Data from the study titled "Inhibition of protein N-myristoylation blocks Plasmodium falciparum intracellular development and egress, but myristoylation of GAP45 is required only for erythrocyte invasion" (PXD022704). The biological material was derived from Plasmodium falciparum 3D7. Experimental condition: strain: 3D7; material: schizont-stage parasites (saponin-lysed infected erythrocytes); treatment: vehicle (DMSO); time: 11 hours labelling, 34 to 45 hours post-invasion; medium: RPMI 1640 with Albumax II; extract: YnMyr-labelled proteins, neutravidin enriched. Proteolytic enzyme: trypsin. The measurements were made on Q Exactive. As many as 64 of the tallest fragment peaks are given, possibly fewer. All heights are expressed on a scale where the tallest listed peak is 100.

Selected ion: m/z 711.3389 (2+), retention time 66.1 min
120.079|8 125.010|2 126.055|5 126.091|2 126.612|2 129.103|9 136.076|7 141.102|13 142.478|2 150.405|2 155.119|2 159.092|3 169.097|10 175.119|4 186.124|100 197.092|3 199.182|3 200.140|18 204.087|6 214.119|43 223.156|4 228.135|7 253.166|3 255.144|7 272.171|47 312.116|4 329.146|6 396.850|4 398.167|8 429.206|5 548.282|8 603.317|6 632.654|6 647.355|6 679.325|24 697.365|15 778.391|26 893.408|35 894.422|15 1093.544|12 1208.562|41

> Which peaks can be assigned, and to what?
175.12: y1 +R | 272.17: y2 +P | 548.28: y4 +FE | 679.33: y5 +M | 778.39: y6 +V | 1093.54: y9 +SID | 1208.56: y10 +D | 214.12: b2 +NV | 329.15: b3 +D | 255.14: y2-NH3 | 197.09: b2-NH3 | 312.12: b3-NH3 | 398.17: b4-H2O | 186.12: a2 | 120.08: immonium F

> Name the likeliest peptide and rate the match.
NVDSIDVMFEPR, probability 0.99

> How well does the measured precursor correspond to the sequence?
From the calculated m/z, 711.3401, an error of -1.7 ppm follows.

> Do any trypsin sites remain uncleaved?
None.

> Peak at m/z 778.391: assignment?
The ion y6 gives the peak at m/z 778.391; it corresponds to the last 6 residues (VMFEPR), charge 1+.

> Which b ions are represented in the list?
b2 and b3.